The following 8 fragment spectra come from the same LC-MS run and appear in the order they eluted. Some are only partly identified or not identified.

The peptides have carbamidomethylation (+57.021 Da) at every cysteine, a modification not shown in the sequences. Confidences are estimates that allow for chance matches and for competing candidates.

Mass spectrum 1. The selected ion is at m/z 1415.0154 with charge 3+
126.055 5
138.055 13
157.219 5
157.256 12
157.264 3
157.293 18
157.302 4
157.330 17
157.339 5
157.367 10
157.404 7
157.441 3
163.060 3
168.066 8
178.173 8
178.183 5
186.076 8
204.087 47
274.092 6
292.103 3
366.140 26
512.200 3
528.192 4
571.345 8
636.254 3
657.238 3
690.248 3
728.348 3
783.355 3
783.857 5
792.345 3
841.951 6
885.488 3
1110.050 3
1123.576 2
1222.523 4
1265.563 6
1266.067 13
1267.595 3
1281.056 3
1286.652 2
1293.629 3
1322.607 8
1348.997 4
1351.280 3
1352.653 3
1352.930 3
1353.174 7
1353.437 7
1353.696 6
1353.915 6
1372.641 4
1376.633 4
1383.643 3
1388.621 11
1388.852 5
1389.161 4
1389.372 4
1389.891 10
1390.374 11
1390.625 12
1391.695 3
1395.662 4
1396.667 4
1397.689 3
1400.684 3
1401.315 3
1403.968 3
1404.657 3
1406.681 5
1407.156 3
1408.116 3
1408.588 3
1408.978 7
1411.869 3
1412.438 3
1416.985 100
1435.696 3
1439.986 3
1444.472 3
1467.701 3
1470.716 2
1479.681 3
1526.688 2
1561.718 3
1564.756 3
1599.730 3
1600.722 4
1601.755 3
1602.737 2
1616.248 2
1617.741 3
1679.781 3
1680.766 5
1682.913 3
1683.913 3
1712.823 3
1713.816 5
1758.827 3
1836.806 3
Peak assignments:
885.488: y8
1123.576: y10
1286.652: y11
1682.913: y15
841.951: y15 2+
1110.050: y19 2+
728.348: b7
1281.056: b24 2+
1679.781: b31 2+
1397.689: y25-NH3 2+
1222.523: b23-H2O 2+
1602.737: b30-NH3 2+
1408.978: p-H2O 3+
1683.913: y15 isotope
Match: AEDEGIICVEGMAGGAVHIDYNCVPSVIYTHPEVAWVGK
Match confidence: low
Other candidates: AEDEGILCVEGMAGGAVHIDYNCVPSVIYTHPEVAWVGK (very low)
I/L variants: identical fragment masses.

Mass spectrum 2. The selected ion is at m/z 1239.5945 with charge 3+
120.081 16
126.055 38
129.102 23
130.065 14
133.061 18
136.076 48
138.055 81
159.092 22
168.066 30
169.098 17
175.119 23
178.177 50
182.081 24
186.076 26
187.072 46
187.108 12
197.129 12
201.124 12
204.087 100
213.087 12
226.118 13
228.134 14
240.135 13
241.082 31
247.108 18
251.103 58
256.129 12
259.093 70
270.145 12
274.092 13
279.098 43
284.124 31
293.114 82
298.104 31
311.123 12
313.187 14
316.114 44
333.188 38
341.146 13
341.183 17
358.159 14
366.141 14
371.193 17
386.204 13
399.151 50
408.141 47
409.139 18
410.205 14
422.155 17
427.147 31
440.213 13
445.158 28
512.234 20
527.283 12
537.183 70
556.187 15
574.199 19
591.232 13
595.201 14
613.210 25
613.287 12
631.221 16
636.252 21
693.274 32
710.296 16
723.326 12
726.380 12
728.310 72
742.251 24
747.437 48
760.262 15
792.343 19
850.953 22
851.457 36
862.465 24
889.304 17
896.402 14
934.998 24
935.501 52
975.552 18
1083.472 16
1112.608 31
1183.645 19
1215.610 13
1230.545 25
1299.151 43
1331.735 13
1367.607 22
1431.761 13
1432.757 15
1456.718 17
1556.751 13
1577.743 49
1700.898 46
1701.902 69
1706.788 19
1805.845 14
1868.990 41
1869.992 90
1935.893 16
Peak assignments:
175.119: y1
333.188: y3
723.326: y7
1083.472: y10
1230.545: y11
1367.607: y12
1577.743: y14
1706.788: y15
1805.845: y16
187.108: b2
169.098: b2-H2O
256.129: b3-H2O
120.081: imm(F)
Match: VSSCTAAEGSFTSLTGLLEVEPLHFTCVSTSDGTR
Match confidence: high
Cleavages seen: 10 of 34 | Order not fixed by the main ion series: V1-S2, S3-E19, P22-L23, T26-V28, S29-D32, G33-T34
Apparently also in the isolation window: GSITSVQAIYVPADDLTDPAPATTFAHLDATTVLSR/3 at m/z 1238.98, with y7 747.437, y8 862.465, y9 975.552, y10 1112.608, y11 1183.645, y13 1431.761, y16 1700.898, y18 1868.990

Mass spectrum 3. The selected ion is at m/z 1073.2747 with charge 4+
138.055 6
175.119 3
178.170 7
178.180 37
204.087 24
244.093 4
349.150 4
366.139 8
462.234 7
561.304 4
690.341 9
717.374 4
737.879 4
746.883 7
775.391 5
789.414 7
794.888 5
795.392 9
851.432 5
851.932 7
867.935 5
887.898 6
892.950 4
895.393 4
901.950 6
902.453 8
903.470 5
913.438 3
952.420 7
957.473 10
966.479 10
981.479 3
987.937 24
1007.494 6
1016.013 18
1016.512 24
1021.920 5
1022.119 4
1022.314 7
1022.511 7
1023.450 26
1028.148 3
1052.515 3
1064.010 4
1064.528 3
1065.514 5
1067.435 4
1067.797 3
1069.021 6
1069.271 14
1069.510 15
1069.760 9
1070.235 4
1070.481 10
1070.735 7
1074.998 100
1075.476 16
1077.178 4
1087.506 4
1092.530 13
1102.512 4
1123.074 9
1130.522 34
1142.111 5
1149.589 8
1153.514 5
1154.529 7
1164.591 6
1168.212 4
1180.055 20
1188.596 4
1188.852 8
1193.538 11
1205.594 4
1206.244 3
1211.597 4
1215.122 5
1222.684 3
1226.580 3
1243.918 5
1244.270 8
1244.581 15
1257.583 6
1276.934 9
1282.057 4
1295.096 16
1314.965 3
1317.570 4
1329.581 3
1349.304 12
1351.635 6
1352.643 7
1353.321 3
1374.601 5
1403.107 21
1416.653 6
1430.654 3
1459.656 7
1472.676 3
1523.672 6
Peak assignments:
887.898: y15 2+
952.420: y16 2+
987.937: y17 2+
1023.450: y18 2+
1130.522: y20 2+
1180.055: y21 2+
1244.581: y22 2+
1295.096: y23 2+
1351.635: y24 2+
1243.918: y33 3+
1276.934: y34 3+
1352.643: y36 3+
349.150: b3
462.234: b4
561.304: b5
789.414: b7
794.888: b14 2+
851.432: b15 2+
901.950: b16 2+
966.479: b17 2+
1016.013: b18 2+
1123.074: b20 2+
892.950: b16-H2O 2+
957.473: b17-H2O 2+
1007.494: b18-NH3 2+
1149.589: b21-H2O 2+
1069.021: p-NH3 4+
795.392: b14 2+ isotope
851.932: b15 2+ isotope
902.453: b16 2+ isotope
1016.512: b18 2+ isotope
1069.271: p-NH3 4+ isotope
Match: SFNIVDIKPANMEELTEVITAAEFHPNSCNTFVYSSSK
Match confidence: high
Cleavages seen: 14 of 37 | Order not fixed by the main ion series: S1-F2, D6-I7, K8-E14, I19-T20, F24-K38

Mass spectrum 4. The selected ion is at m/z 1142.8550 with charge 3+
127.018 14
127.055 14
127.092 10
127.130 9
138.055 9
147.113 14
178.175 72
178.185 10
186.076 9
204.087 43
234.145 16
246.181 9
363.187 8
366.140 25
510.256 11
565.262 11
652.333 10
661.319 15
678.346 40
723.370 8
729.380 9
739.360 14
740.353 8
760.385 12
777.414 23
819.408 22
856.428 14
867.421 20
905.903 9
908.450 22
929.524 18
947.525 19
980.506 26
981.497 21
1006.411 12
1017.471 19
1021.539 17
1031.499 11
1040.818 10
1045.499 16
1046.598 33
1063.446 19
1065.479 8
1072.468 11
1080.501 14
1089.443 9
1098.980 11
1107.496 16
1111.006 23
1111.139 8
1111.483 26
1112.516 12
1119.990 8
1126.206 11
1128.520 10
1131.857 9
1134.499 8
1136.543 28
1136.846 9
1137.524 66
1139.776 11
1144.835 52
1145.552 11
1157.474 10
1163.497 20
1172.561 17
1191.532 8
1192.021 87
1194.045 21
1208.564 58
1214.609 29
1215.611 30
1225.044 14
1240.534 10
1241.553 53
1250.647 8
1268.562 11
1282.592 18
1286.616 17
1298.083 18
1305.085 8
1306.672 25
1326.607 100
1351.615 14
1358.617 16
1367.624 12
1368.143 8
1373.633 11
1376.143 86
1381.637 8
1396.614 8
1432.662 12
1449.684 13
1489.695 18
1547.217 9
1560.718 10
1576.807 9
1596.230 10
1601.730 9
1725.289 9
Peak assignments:
856.428: y8
1063.446: y19 2+
1119.990: y20 2+
1163.497: y21 2+
1192.021: y22 2+
1241.553: y23 2+
1111.483: y20-NH3 2+
1136.846: p-H2O 3+
Match: HGHLNVVGMVGSIDNDFCGTDMTIGTDSALHR
Match confidence: low

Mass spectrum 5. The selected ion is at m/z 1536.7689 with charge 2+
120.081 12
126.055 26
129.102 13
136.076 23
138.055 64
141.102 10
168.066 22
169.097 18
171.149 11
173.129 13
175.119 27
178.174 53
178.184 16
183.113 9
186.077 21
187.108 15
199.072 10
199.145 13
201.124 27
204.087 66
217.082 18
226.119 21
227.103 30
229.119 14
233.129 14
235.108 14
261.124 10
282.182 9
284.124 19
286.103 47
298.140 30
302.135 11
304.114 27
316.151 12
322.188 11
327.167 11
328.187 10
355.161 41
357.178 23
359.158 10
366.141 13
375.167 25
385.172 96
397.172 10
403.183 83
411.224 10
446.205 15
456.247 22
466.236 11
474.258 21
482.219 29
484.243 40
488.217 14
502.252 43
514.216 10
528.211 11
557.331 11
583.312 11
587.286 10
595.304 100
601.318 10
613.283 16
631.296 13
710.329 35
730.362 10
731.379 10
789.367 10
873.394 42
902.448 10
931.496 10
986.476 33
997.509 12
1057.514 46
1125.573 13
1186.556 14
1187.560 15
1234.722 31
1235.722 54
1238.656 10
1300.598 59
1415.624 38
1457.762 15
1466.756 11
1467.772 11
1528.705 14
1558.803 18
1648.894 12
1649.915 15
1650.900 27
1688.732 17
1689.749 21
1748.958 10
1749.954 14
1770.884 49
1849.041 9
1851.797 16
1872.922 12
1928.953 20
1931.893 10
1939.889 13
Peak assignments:
175.119: y1
731.379: y7
931.496: y9
1457.762: y14
1558.803: y15
1770.884: y17
1928.953: y19
488.217: b5
587.286: b6
789.367: b8
902.448: b9
Match: MGVEAVMALLEGTPDTPACVVSLSGNQAVR
Match confidence: high
Cleavages seen: 11 of 29 | Order not fixed by the main ion series: M1-A5, M7-A8, L10-E11, G12-T13, P14-D15, P17-V21, S22-L23, S24-V29
Apparently also in the isolation window: VSDTVVEPYNATLSIHQLVENTDETYCIDNEALYDICFR/3 at m/z 1536.38, with b2 187.108, b3 302.135, y2 322.188, b4 403.183, y3 482.219, b5 502.252, y4 595.304, b6 601.318, y5 710.329, b7 730.362, y6 873.394, y7 986.476, y8 1057.514, y9 1186.556, y10 1300.598, y11 1415.624, y12 1528.705, y14 1851.797

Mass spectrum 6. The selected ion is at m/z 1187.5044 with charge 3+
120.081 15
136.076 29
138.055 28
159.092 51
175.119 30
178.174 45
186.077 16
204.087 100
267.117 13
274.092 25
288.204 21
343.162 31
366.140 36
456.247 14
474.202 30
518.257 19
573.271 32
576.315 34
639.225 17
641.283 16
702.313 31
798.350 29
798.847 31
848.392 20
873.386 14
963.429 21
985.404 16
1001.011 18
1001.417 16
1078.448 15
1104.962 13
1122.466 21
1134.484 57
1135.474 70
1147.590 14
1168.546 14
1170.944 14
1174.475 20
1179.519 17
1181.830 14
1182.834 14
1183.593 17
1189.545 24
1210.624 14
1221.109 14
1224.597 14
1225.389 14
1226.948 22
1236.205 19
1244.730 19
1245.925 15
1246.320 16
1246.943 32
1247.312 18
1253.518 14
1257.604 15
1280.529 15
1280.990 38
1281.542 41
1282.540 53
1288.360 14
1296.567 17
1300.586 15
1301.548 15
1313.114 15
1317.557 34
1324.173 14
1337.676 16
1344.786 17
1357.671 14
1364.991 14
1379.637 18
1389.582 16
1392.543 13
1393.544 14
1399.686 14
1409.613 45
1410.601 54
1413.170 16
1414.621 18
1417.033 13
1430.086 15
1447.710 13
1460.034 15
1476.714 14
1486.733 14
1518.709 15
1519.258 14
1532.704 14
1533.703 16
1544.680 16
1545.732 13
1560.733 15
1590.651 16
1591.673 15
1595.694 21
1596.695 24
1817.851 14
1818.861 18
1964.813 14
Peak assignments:
175.119: y1
288.204: y2
518.257: y4
848.392: y7
1134.484: y10
641.283: y11 2+
1409.613: y13
1595.694: y14
798.350: y14 2+
985.404: y17 2+
343.162: b3
474.202: b4
573.271: b5
702.313: b6
873.386: b8
1317.557: b12
1964.813: b17
120.081: imm(F)
159.092: imm(W)
798.847: y14 2+ isotope
1596.695: y14 isotope
Match: NVEMVEGNQGQMCINMEWGAFGDNGCLDDIR with an M+1 precursor
Match confidence: high
Other candidates: NVEMVEGDQGQMCINMEWGAFGDNGCLDDIR (very low)
Another sequence also explains some of the peaks.
Cleavages seen: 15 of 30 | Order not fixed by the main ion series: N1-E3, G7-N8, Q9-M12, C13-I14, N15-E17, G19-A20, G22-N24, G25-L27

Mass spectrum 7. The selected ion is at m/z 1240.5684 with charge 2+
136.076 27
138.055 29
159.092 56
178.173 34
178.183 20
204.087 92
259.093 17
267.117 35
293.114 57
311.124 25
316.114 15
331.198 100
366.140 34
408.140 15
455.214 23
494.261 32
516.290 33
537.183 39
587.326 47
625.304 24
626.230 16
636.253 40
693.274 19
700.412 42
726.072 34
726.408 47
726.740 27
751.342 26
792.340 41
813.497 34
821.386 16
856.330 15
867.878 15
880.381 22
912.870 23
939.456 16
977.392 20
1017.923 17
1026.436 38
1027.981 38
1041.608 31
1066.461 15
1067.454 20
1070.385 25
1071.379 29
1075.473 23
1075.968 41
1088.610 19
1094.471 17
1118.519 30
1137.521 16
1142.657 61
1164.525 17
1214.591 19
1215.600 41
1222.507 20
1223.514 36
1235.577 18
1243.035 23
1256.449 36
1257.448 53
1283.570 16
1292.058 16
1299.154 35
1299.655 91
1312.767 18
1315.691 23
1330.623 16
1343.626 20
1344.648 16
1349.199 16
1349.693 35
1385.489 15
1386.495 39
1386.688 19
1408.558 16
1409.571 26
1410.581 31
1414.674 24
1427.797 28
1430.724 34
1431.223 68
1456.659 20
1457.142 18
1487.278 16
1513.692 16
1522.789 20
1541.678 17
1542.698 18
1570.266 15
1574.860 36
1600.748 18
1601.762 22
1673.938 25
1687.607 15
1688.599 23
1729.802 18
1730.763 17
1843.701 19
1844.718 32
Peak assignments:
331.198: y3
494.261: y4
625.304: y5
939.456: y9
1214.591: y11
1343.626: y12
1414.674: y13
1600.748: y14
1729.802: y15
1027.981: y18 2+
751.342: b6
880.381: b7
1066.461: b8
1137.521: b9
1541.678: b12
136.076: imm(Y)
159.092: imm(W)
1601.762: y14 isotope
Match: (pyro)-QWQPDIEWAEQFSGAVMYPSK
Match confidence: very high
Cleavages seen: 10 of 20 | Order not fixed by the main ion series: Q1-Q3, P4-I6, Q11-F12, S13-V16, P19-K21

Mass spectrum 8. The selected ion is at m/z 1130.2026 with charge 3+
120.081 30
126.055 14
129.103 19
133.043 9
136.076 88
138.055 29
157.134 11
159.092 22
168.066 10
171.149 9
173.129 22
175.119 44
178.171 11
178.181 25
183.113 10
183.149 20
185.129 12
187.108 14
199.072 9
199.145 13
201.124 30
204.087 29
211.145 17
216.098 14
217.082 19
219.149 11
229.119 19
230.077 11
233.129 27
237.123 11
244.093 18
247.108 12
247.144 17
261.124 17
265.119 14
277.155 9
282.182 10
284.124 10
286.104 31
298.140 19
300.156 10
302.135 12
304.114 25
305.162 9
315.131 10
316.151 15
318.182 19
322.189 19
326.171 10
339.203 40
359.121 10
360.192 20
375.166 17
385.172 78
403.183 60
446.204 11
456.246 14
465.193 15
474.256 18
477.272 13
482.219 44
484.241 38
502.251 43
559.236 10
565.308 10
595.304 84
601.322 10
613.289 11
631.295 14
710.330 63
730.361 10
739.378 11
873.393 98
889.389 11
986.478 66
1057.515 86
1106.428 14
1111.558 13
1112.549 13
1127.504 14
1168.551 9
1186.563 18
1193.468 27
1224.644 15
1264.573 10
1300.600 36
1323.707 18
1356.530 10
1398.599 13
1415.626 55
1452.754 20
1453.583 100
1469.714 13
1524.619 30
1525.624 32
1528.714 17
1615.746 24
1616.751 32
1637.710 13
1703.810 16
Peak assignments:
175.119: y1
322.189: y2
889.389: y7
1106.428: y9
1193.468: y10
1356.530: y11
1453.583: y12
1524.619: y13
1637.710: y14
265.119: b2
477.272: b4
305.162: y2-NH3
1398.599: y26-NH3 2+
247.108: b2-H2O
360.192: b3-H2O
237.123: a2
282.182: APL internal
339.203: PLQ internal
120.081: imm(F)
133.043: imm(C(cam))
136.076: imm(Y)
1525.624: y13 isotope
Match: YTIVVSATASDAAPLQYLAPYSGCSMGEYFR
Match confidence: high
Cleavages seen: 11 of 30 | Order not fixed by the main ion series: Y1-T2, I3-V4, V5-Y17, G23-C24, S25-Y29
Apparently also in the isolation window: VSDTVVEPYNATLSVHQLVENTDETYSIDNEALYDICFR/4 at m/z 1130.79, with b2 187.108, b3 302.135, b4 403.183, y3 482.219, b5 502.251, y4 595.304, b6 601.322, y5 710.330, b7 730.361, y6 873.393, y7 986.478, y8 1057.515, y9 1186.563, y10 1300.600, y11 1415.626, y12 1528.714, y13 1615.746

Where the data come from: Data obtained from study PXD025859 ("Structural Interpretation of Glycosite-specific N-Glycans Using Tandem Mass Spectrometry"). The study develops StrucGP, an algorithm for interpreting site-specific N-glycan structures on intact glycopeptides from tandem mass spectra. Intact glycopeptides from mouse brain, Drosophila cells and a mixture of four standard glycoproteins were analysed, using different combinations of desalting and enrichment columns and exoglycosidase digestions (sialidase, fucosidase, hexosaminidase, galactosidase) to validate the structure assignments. Conditions of this sample: organism: Mus musculus; material: brain; treatment: untreated; extract: MAX glycopeptide enrichment. Proteolysis was carried out with trypsin. Spectra were acquired by HCD fragmentation; the instrument was Orbitrap Fusion Lumos.